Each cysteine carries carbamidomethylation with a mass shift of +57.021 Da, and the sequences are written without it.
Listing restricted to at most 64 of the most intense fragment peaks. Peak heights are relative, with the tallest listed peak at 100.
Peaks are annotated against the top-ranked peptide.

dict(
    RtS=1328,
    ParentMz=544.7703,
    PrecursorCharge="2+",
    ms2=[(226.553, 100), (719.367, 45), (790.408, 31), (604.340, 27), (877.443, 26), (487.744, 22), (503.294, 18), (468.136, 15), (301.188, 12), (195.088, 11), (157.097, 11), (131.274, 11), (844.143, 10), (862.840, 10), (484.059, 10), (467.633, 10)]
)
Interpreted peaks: 503.294 [y5]; 604.340 [y6]; 719.367 [y7]; 790.408 [y8]; 877.443 [y9]; 487.744 [y10^2+]
Proposed sequence: GGPSADTGLTGR, 99%
Modified residues: none
Calculated mass: 1087.5258 Da
Precursor neutral mass: 1087.526 Da
Peptide ends: one end was not made by the enzyme

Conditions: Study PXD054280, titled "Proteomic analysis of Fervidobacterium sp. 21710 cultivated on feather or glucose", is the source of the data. Experimental condition: organism: Fervidobacterium sp; strain: DSM 21710; genome: CP126500. Protease for the digest: trypsin. The mass spectrometer used for acquisition was Orbitrap Exploris 480.